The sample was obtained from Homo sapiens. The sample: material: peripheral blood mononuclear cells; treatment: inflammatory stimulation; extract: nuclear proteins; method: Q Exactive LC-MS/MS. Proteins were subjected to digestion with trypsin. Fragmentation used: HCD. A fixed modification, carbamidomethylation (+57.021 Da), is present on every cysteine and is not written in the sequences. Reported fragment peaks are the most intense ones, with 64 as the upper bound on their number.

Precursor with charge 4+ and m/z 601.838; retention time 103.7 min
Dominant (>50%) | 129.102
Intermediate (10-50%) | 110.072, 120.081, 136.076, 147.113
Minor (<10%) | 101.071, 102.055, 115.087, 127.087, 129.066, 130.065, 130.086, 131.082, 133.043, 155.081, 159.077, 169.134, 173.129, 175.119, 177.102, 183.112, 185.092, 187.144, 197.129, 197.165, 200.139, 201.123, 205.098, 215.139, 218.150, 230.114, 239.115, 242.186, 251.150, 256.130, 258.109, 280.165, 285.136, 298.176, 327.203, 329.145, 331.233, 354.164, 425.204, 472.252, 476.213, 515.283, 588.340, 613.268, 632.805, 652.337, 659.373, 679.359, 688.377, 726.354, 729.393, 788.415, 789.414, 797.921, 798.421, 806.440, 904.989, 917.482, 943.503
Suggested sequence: IKTGPVTLHTQTAIHFAEQIAK
Conf.: 99%
Chemical formula: C109H178N30O31
Theoretical neutral mass: 2403.3274 Da
From protein: RNA 3'-terminal phosphate cyclase (RTCA, O00442)
Species: Homo sapiens
Stretches of unproven order: I1-K2, T3-V6, T7-L8, T10-I14, E18-Q19
Matched peaks:
ion	m/z
y1 +K	147.113
y2 +A	218.150
y3 +I	331.233
y5 +EQ	588.340
y6 +A	659.373
y7 +F	806.440
y8 +H	943.503
y8^2+	472.252
y13^2+	729.393
y14^2+ +H	797.921
y16^2+ +TL	904.989
b2 +IK	242.186
y1-H2O	129.102
y1-NH3	130.086
y2-H2O	200.139
y2-NH3	201.123
y7-NH3	789.414
TGP internal	256.130
PVT-H2O internal	280.165
PVT internal	298.176
AEQ internal	329.145
FAEQ internal	476.213
imm(Q)	101.071
imm(E)	102.055
imm(H)	110.072
imm(F)	120.081
y14^2+ M+1	798.421